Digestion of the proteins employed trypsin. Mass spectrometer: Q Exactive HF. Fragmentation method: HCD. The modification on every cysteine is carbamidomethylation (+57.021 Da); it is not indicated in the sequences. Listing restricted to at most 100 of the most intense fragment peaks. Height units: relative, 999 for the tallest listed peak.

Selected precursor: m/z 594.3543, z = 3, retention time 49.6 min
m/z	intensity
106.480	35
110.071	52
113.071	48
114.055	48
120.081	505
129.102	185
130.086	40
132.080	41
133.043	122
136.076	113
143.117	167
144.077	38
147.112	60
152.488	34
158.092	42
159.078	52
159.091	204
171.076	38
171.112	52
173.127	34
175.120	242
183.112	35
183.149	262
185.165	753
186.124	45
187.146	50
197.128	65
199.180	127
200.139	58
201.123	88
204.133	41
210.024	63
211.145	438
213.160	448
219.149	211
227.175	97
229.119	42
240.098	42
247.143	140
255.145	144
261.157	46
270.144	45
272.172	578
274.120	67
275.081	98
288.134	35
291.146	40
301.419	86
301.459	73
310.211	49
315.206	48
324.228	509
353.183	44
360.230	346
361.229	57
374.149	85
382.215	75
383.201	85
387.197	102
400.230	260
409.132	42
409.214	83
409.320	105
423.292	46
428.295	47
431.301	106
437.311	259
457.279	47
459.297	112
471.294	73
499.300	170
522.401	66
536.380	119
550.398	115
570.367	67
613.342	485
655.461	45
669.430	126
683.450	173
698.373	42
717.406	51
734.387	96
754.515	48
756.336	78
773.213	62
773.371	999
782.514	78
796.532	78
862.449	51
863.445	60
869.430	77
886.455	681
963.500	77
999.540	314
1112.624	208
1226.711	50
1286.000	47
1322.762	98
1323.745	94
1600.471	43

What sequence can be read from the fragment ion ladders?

Charge 3+ and m/z 594.3543 put the neutral mass of the precursor at 1780.041 Da.

y series, C-terminal end first, starting from the mass of water plus a proton (19.018):
y1 175.120: +156.102 = R
y2 272.172: +97.052 = P
y3 400.230: +128.058 = Q
y4 499.300: +99.070 = V
y5 613.342: +114.042 = N
y6 773.371: +160.029 = C(+57.02)
y7 886.455: +113.084 = L/I
y8 999.540: +113.085 = L/I
y9 1112.624: +113.084 = L/I
y11 1322.762: +210.138 = a gap that may be L/I + P (this step gives no order)
From the final y ion to the full peptide (MH+): 458.29 = an open gap

b series, N-terminal residue first, counted from a proton (1.007):
b2 213.160: +212.153 = a gap that may be L/I + V (this step gives no order)
b3 360.230: +147.070 = F
b4 459.297: +99.067 = V
b6 669.430: +210.133 = a gap that may be L/I + P (this step gives no order)
b7 782.514: +113.084 = L/I

Combined: [212.153 Da]FV[210.133 Da]LLLCNVQPR. These steps give only the mass of each gap. L stands for leucine or isoleucine, which have the same mass.

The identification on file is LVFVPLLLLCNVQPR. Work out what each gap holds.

- LV: calculated 212.152, observed 212.153
- PL: calculated 210.137, observed 210.133
Calculated mass 1780.043 Da; observed 1780.041 Da.

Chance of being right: 99%
Peak assignments: immonium F = 120.081, immonium C(cam) = 133.043, y1-NH3 = 158.092, y1 = 175.120, PL-CO internal = 183.149, a2 = 185.165, VP internal = 197.128, LL-CO internal = 199.180, PL internal = 211.145, b2 = 213.160, VF-CO internal = 219.149, LL internal = 227.175, VF internal = 247.143, y2-NH3 = 255.145, y2 = 272.172, LC internal = 274.120, CN internal = 275.081, VPL internal = 310.211, PLL internal = 324.228, b3 = 360.230, CNV internal = 374.149, y3-NH3 = 383.201, y3 = 400.230, a4 = 431.301, PLLL internal = 437.311, FVPL internal = 457.279, b4 = 459.297, y4 = 499.300, PLLLL internal = 550.398, y5 = 613.342, b6 = 669.430, y6 = 773.371, b7 = 782.514, y7-NH3 = 869.430, y7 = 886.455, y8 = 999.540, y9 = 1112.624, y11 = 1322.762